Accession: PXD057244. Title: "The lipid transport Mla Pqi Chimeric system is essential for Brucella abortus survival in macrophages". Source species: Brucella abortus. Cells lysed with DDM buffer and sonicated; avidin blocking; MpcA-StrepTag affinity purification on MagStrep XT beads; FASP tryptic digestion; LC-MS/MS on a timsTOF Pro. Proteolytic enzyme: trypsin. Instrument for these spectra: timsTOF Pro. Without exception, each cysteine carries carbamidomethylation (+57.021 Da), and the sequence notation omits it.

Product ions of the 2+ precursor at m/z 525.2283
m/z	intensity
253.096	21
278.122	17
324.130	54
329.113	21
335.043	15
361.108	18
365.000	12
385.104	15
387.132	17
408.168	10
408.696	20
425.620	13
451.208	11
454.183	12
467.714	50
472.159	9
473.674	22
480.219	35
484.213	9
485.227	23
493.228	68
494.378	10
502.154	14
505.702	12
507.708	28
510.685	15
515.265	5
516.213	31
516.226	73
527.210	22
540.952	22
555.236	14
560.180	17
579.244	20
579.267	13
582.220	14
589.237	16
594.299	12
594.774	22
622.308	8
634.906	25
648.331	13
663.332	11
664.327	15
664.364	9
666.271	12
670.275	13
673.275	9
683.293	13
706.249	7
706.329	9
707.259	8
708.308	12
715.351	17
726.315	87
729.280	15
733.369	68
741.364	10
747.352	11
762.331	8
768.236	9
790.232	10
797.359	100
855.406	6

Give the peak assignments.
* 797.359 = y7
* 726.315 = y6
* 516.226 = prec-H2O²⁺
* 493.228 = prec-CH4SO²⁺
* 324.130 = b3
* 467.714 = y8²⁺
* 253.096 = b2
* 729.280 = b6-H2O
* 582.220 = b5-H2O
* 579.267 = y5
* 708.308 = y6-H2O

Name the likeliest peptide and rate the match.
DHAFEM[Oxidation]AGR
Confidence: confident

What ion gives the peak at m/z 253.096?
Assignment for m/z 253.096: b2, i.e. the first 2 residues (DH), charge 1+.